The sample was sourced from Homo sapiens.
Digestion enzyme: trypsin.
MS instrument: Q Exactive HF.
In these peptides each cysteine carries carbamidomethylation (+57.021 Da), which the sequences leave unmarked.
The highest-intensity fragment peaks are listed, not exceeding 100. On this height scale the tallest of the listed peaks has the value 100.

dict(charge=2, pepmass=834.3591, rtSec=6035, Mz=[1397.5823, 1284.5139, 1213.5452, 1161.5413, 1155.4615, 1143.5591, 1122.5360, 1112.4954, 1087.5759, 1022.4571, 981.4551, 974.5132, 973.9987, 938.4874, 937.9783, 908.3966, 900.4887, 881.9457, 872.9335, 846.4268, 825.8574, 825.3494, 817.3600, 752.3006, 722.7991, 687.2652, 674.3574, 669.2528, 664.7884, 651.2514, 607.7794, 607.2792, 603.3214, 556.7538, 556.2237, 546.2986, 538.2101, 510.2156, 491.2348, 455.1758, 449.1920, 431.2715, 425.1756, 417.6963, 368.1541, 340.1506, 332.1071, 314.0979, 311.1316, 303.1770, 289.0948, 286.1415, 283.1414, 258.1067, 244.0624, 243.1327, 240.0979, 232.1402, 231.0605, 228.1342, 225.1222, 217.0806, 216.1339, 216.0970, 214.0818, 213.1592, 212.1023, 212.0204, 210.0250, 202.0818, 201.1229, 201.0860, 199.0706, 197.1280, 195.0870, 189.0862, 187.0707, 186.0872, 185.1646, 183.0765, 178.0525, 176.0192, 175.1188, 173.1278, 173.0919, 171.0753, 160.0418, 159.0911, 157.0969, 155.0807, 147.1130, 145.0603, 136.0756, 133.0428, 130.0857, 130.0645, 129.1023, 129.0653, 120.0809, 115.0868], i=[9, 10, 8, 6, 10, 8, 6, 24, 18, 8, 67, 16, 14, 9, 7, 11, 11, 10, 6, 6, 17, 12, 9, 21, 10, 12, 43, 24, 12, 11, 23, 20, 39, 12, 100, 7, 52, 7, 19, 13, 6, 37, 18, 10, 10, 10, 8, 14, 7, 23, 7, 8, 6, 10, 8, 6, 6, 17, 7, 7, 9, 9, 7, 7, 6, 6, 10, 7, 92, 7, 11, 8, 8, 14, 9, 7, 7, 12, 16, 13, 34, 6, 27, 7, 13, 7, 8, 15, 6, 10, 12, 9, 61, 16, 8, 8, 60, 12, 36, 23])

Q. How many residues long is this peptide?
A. It contains 15 residues.

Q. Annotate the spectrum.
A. imm F = 120.08, int(AG) = 129.07, imm C(cam) = 133.04, y1 = 175.12, int(DT-CO) = 189.09, a2 = 197.13, int(DT-H2O) = 199.07, int(DT) = 217.08, b2 = 225.12, int(DD) = 231.06, y2 = 232.14, int(CAG) = 289.09, y3 = 303.18, int(DDT-H2O) = 314.10, int(DDT) = 332.11, b3 = 340.15, y8^2 = 417.70, y4 = 431.27, b4 = 455.18, y9^2 = 491.23, b5-H2O = 538.21, y5 = 546.30, b5 = 556.22, y10^2 = 556.75, y6 = 603.32, y11^2 = 607.28, y11^2 isotope = 607.78, y12^2 = 664.79, b6-H2O = 669.25, y7 = 674.36, b6 = 687.27, y8-NH3 = 817.36, precursor-H2O^2 = 825.35, precursor-H2O^2 isotope = 825.86, y9 = 981.46, y10 = 1112.50, y11 = 1213.55

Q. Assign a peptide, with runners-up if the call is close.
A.
  (pyro)-QIDDTMFCAGDKAGR [99%]

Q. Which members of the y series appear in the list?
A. y1, y2, y3, y4, y5, y6, y7, y8, y9, y10, y11 and y12.

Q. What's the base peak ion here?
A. Ion: b5. m/z: 556.2237. Corresponds to the first 5 residues (QIDDT), charge 1+.